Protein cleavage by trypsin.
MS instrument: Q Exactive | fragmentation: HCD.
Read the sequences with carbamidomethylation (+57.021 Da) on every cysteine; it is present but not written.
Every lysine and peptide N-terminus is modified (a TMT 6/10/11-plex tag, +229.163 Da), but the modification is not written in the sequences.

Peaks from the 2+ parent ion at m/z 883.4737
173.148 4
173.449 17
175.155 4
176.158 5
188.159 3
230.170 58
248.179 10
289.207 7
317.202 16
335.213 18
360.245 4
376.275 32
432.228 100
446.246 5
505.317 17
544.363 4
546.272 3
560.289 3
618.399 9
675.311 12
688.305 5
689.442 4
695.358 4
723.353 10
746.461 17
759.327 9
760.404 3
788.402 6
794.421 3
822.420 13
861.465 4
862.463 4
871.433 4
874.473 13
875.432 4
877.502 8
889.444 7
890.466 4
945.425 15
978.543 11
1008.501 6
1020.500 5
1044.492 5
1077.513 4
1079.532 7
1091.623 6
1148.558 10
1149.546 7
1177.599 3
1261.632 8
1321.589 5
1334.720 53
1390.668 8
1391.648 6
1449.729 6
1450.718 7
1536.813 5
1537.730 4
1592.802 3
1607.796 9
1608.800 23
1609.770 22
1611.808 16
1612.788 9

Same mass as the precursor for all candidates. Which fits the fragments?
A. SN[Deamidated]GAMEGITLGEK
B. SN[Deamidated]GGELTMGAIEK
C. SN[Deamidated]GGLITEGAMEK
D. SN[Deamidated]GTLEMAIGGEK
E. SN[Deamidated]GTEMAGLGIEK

Choice B, SN[Deamidated]GGELTMGAIEK. Matched b and y fragment ions: 9 for A, 21 for B, 9 for C, 8 for D and 10 for E.

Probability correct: 99%
Assigned peaks:
m/z 376.28: y1
m/z 505.32: y2
m/z 618.40: y3
m/z 689.44: y4
m/z 746.46: y5
m/z 877.50: y6
m/z 978.54: y7
m/z 1091.62: y8
m/z 1334.72: y11
m/z 1449.73: y12
m/z 317.20: b1
m/z 432.23: b2
m/z 546.27: b4
m/z 675.31: b5
m/z 788.40: b6
m/z 889.44: b7
m/z 1020.50: b8
m/z 1077.51: b9
m/z 1148.56: b10
m/z 1261.63: b11
m/z 1390.67: b12
m/z 871.43: b7-18
m/z 289.21: a1
m/z 760.40: a6
m/z 874.47: parent-18^2
m/z 230.17: cleaved tag